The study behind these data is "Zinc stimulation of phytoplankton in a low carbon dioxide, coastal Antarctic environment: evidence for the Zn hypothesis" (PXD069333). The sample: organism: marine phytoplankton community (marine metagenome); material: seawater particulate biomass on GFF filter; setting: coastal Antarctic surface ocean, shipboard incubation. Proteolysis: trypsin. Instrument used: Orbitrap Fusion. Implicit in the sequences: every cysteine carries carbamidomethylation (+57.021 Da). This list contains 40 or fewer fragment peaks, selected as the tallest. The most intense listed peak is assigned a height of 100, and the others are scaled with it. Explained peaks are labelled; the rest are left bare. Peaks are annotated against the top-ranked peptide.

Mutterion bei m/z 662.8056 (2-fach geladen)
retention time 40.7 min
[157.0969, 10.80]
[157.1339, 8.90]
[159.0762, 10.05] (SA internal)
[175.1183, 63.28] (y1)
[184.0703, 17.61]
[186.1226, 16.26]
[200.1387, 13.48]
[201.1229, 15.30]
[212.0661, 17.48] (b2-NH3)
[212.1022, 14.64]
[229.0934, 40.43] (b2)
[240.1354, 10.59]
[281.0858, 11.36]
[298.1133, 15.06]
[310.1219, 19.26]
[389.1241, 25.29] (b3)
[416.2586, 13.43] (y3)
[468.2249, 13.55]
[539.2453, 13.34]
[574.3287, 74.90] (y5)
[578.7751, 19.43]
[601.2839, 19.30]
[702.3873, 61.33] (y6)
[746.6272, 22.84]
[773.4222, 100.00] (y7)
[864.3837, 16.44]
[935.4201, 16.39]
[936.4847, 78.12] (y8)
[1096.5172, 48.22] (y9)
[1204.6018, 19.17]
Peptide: NNCYAQSAQIR
Conf.: confident, 99%
Also possible: nothing close
Mods: only the fixed ones; Elemental formula: C53H85N19O19S; Matched intensity: 64%; Precursor neutral mass: 1323.597 Da